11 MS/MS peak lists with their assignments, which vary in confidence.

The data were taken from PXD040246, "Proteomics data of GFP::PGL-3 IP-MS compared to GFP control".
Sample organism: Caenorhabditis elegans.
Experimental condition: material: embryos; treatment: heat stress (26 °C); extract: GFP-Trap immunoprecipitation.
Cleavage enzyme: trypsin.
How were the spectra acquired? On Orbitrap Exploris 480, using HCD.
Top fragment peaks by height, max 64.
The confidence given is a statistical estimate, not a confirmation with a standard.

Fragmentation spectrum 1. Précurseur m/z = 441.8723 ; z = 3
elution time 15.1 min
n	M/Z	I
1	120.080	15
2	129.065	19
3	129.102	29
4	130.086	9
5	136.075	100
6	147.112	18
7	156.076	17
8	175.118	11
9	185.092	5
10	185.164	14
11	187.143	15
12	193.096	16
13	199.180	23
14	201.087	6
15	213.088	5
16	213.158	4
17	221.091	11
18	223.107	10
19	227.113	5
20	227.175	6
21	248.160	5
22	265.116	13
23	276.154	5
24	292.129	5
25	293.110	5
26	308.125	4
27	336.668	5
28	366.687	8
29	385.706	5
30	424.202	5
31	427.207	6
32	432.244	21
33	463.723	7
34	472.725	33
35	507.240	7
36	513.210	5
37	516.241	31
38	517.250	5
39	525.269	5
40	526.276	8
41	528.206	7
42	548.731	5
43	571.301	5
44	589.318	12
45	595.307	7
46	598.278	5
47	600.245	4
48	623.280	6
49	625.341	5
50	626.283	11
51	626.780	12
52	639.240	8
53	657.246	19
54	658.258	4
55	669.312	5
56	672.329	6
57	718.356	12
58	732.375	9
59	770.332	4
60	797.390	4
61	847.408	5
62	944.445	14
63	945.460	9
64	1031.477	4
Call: AGYSPDHYPSTK at M+1
Reliability: 99%
Peak identities:
129.07	b2
129.10	y1-H2O
130.09	y1-NH3
136.08	imm(Y)
147.11	y1
185.09	int(SP)
193.10	int(GY-CO)
213.09	int(PD)
221.09	int(GY)
248.16	y2
292.13	b3
308.13	int(GYS)
366.69	y6^2+
424.20	y7^2+
432.24	y4
463.72	y8-H2O^2+
472.73	y8^2+
507.24	y9-H2O^2+
513.21	int(PDHY)
516.24	y9^2+
595.31	y5
626.28	y11^2+
626.78	y11^2+ isotope
732.38	y6
944.45	y8
1031.48	y9

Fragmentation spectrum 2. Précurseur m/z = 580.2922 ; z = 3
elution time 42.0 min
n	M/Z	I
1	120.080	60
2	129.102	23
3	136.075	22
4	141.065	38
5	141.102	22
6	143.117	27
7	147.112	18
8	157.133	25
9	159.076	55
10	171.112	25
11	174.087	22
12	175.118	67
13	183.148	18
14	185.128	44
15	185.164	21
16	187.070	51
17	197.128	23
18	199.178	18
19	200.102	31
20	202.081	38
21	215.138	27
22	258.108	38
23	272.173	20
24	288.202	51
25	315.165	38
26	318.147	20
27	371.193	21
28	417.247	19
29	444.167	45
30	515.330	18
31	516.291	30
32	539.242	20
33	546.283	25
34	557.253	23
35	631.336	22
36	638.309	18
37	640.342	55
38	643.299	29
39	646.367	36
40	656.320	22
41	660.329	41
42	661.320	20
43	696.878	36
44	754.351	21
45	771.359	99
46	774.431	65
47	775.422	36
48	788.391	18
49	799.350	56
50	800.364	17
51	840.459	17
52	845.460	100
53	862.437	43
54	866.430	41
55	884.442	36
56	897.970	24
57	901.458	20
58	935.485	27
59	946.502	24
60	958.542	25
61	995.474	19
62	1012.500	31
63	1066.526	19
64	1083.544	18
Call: unknown

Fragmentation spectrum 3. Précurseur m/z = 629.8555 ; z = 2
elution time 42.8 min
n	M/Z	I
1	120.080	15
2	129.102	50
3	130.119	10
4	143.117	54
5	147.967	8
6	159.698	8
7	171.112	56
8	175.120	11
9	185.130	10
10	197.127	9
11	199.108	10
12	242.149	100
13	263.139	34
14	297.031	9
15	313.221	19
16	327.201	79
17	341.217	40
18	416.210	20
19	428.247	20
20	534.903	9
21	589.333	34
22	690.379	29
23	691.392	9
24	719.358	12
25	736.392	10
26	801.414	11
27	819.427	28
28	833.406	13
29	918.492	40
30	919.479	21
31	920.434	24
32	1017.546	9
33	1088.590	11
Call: GIAVVETPTKPF
Reliability: 99%
Specificity: one end was not made by the enzyme
Peak identities:
120.08	imm(F)
143.12	a2
171.11	b2
185.13	int(IA)
199.11	int(TP)
242.15	b3
263.14	y2
313.22	a4
327.20	int(PTK)
341.22	b4
428.25	int(TPTK)
589.33	y5
690.38	y6
801.41	y7-H2O
819.43	y7
918.49	y8
1017.55	y9
1088.59	y10

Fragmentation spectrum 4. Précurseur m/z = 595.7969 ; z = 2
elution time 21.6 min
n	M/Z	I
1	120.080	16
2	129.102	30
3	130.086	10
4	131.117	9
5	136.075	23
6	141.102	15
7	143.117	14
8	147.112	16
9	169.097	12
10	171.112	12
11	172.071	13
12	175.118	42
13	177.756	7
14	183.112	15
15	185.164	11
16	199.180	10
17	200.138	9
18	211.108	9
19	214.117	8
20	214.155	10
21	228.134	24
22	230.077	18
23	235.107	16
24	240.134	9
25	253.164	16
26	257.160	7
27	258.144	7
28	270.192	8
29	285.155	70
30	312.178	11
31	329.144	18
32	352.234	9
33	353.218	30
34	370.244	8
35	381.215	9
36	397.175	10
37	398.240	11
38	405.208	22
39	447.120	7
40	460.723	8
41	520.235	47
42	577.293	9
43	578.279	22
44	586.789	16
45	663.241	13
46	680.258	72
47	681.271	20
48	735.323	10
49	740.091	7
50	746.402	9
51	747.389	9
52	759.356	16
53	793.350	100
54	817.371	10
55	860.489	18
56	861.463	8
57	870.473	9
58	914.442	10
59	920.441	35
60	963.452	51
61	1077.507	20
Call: INGIIC[Carbamidomethyl]N[Deamidated]GNSK
Reliability: 98%
Peak identities:
129.10	y1-H2O
130.09	y1-NH3
143.12	int(GI-CO)
147.11	y1
171.11	int(GI)
172.07	int(NG)
200.14	a2
211.11	b2-NH3
228.13	b2
257.16	a3
285.16	b3
370.24	a4
381.22	b4-NH3
397.18	y7^2+
398.24	b4
405.21	y4
520.24	y5
586.79	precursor-H2O^2+
663.24	y6-NH3
680.26	y6
793.35	y7
963.45	y9

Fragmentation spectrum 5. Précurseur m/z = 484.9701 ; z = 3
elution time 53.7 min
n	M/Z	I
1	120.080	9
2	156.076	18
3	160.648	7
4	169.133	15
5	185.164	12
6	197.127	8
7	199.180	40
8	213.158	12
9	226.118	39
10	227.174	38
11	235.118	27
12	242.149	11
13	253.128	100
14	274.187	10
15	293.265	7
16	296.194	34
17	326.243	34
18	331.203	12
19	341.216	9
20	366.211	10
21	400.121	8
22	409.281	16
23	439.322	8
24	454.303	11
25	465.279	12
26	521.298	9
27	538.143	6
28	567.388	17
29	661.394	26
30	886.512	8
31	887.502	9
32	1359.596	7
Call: LLVLQPQPVVIPH
Reliability: 99%
Specificity: one end was not made by the enzyme
Peak identities:
156.08	y1
169.13	int(PV-CO)
185.16	int(LV-CO)
197.13	int(PV)
199.18	a2
213.16	int(LV)
226.12	int(QP)
227.17	b2
235.12	y2-H2O
242.15	int(LQ)
253.13	y2
296.19	int(PVV)
326.24	b3
331.20	y6^2+
341.22	int(VLQ)
366.21	y3
409.28	int(PVVI)
439.32	b4
454.30	int(LVLQ)
465.28	y4
567.39	b5
661.39	y6
886.51	y8

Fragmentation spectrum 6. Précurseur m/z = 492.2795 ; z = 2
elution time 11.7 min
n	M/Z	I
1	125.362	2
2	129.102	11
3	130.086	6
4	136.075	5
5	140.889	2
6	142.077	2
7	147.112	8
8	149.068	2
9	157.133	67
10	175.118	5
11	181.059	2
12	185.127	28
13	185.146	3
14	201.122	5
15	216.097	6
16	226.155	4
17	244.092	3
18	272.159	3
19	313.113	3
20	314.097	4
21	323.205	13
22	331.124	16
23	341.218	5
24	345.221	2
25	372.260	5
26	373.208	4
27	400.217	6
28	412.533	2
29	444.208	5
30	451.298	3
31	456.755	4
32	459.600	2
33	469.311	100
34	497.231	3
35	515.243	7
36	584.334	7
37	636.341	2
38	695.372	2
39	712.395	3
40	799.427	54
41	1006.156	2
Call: ALSQDPPKK
Reliability: 99%
Specificity: one end was not made by the enzyme
Peak identities:
129.10	y1-H2O
130.09	y1-NH3
147.11	y1
157.13	a2
185.13	b2
201.12	int(LS)
216.10	int(SQ)
226.16	int(PK)
244.09	int(QD)
272.16	b3
313.11	int(SQD-H2O)
323.21	int(PPK)
331.12	int(SQD)
372.26	y3
400.22	b4
444.21	int(LSQD)
451.30	y4-H2O
456.76	y8^2+
469.31	y4
497.23	b5-H2O
515.24	b5
584.33	y5
695.37	y6-NH3
712.40	y6
799.43	y7

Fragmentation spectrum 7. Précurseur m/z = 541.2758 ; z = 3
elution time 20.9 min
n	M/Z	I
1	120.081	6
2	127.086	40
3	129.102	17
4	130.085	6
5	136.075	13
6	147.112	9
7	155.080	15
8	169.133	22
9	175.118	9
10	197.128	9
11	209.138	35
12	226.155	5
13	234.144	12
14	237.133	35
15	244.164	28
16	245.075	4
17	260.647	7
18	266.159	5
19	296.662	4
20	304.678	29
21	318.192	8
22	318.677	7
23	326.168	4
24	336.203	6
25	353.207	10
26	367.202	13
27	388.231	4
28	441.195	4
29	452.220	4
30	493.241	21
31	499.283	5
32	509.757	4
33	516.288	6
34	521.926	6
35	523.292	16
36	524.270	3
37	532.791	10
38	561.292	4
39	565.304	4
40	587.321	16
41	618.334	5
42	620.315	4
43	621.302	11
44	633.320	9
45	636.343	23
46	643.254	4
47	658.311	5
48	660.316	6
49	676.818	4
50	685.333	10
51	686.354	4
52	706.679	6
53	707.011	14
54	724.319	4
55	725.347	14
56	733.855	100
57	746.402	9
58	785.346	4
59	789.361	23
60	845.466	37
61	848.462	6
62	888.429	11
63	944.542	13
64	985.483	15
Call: HKGEALPVEDDSVPK at M+1
Reliability: 90%
Peak identities:
129.10	y1-H2O
130.09	y1-NH3
147.11	y1
226.16	y2-H2O
244.16	y2
266.16	b2
318.68	b6^2+
326.17	int(PVE)
367.20	b7^2+
441.20	int(PVED)
452.22	b4
493.24	y9^2+
618.33	b6-H2O
636.34	b6
643.25	int(PVEDDS)
660.32	y6
789.36	y7
888.43	y8
985.48	y9

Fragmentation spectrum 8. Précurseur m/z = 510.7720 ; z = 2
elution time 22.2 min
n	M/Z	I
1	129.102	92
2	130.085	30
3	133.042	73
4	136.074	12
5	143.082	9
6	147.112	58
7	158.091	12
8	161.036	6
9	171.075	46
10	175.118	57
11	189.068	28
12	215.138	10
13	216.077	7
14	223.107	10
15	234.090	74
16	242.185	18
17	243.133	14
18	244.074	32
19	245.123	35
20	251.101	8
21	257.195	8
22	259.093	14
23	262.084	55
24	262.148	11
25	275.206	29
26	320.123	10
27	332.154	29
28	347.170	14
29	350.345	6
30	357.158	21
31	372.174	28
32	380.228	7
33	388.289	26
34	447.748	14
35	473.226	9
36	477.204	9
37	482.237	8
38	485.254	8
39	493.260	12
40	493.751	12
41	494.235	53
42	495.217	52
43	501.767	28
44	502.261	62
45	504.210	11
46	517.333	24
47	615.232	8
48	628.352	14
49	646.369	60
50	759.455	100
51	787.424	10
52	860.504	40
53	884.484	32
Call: C[Carbamidomethyl]TIEELKK
Reliability: 99%
Specificity: one end was not made by the enzyme
Peak identities:
129.10	y1-H2O
130.09	y1-NH3
133.04	a1
147.11	y1
215.14	int(TI)
234.09	a2
242.19	int(LK)
243.13	int(IE)
244.07	b2-H2O
257.20	y2-H2O
259.09	int(EE)
262.08	b2
275.21	y2
347.17	a3
357.16	b3-H2O
372.17	int(IEE)
380.23	y6^2+
388.29	y3
485.25	int(IEEL)
501.77	precursor-H2O^2+
502.26	precursor-NH3^2+
504.21	b4
517.33	y4
646.37	y5
759.46	y6
860.50	y7

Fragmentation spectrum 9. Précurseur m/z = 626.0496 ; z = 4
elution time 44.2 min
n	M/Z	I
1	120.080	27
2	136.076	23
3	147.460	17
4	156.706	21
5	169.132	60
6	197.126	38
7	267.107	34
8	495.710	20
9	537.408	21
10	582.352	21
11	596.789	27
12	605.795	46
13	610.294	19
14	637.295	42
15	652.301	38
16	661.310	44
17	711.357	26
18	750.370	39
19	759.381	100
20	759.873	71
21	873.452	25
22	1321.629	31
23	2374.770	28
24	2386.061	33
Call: EHQELLSM[Oxidation]PVEFD[Carbamidomethyl]YEHGLVR
Reliability: 35%
Peak identities:
120.08	imm(F)
136.08	imm(Y)
169.13	int(PV-CO)
197.13	int(PV)
267.11	b2
596.79	y9^2+
637.30	b5
652.30	y10-H2O^2+
661.31	y10^2+
750.37	b6
759.38	y12^2+
873.45	y7
1321.63	y10

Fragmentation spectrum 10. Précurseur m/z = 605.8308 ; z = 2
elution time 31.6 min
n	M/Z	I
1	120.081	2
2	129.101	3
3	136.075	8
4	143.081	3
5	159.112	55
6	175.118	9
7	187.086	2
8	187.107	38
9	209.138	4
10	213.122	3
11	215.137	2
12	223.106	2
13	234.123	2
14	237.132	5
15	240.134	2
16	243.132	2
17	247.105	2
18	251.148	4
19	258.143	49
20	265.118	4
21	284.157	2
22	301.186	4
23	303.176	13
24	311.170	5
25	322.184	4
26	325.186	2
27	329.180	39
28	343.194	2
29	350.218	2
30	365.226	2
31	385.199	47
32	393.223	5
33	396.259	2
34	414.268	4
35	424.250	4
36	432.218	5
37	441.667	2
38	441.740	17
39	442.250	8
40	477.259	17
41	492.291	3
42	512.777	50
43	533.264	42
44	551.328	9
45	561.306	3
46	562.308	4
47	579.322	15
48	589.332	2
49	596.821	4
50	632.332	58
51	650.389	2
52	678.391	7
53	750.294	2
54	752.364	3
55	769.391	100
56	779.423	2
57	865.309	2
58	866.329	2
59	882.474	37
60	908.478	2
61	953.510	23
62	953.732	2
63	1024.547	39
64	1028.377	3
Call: SVAALHVTEGAR
Reliability: 99%
Specificity: one end was not made by the enzyme
Peak identities:
143.08	int(AA)
159.11	a2
175.12	y1
187.11	b2
209.14	int(HV-CO)
237.13	int(HV)
240.13	b3-H2O
251.15	int(LH)
258.14	b3
301.19	a4
303.18	y3
311.17	b4-H2O
322.18	int(ALH)
329.18	b4
350.22	int(LHV)
385.20	y7^2+
393.22	int(AALH)
424.25	b5-H2O
432.22	y4
441.74	y8^2+
477.26	y9^2+
512.78	y10^2+
533.26	y5
551.33	a6
561.31	b6-H2O
562.31	y11^2+
579.32	b6
596.82	precursor-H2O^2+
632.33	y6
678.39	b7
752.36	y7-NH3
769.39	y7
882.47	y8
908.48	b9
953.51	y9
1024.55	y10

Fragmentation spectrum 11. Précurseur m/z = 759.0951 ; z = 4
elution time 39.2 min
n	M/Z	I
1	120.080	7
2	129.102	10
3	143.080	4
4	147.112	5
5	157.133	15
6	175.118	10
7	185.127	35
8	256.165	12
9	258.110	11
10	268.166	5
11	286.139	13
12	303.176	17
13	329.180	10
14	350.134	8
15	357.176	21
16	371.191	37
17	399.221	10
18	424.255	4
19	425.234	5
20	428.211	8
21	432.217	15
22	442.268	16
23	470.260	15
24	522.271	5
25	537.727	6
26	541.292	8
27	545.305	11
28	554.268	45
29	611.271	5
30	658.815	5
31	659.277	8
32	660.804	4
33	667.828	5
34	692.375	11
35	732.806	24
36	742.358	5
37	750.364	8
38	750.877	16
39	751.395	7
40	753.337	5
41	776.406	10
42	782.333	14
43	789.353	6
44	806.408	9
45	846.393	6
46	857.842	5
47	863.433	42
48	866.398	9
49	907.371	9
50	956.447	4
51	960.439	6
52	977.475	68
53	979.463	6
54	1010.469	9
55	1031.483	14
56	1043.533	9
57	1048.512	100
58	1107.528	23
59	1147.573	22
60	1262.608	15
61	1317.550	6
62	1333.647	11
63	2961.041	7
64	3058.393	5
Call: VC[Trioxidation]VFGDQHHLDEAAAGDIPSM[Oxidation]SADDLKK
Reliability: 35%
Peak identities:
120.08	imm(F)
129.10	y1-H2O
147.11	y1
350.13	b3
522.27	y10-CH4SO^2+
554.27	y10^2+
776.41	y7
782.33	b22^3+
846.39	y24^3+
907.37	b17^2+
1010.47	y9
1043.53	y10-CH4SO
1107.53	y10